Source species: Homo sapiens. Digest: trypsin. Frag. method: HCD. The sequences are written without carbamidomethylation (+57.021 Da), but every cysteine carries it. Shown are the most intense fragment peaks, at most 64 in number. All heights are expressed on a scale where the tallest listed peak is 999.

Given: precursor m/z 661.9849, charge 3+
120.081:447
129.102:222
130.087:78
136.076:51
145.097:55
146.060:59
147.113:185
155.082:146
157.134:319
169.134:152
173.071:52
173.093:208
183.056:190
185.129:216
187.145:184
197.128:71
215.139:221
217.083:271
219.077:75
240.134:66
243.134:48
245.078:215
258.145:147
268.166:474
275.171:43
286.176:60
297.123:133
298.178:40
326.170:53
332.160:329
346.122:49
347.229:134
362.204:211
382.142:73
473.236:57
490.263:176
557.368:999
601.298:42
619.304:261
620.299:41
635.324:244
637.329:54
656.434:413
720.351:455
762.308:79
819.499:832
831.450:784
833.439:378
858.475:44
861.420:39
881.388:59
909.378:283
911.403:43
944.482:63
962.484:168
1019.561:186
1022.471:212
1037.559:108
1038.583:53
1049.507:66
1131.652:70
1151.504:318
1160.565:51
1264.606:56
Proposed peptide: DETMREFLELTEQSQK, confident
Mods: none
Elemental formula: C83H134N22O32S
Bonds covered: 12 of 15
Protein: A-kinase anchor protein 9 (AKAP9, Q99996)
Position in protein: 222-237
Protein's organism: Homo sapiens
Neutral mass: 1982.933 Da
Marked peaks: Imm-F at 120.081, y1-H2O at 129.102, y1-NH3 at 130.087, y1 at 147.113, y3-NH3^2 at 173.093, a2 at 217.083, b2 at 245.078, y2-NH3 at 258.145, y2 at 275.171, b3 at 346.122, y3 at 362.204, y4-NH3 at 473.236, y4 at 490.263, y5-H2O at 601.298, y5 at 619.304, y6 at 720.351, b6 at 762.308, y7 at 833.439, a7 at 881.388, b7 at 909.378, y8 at 962.484, b8 at 1022.471, b9 at 1151.504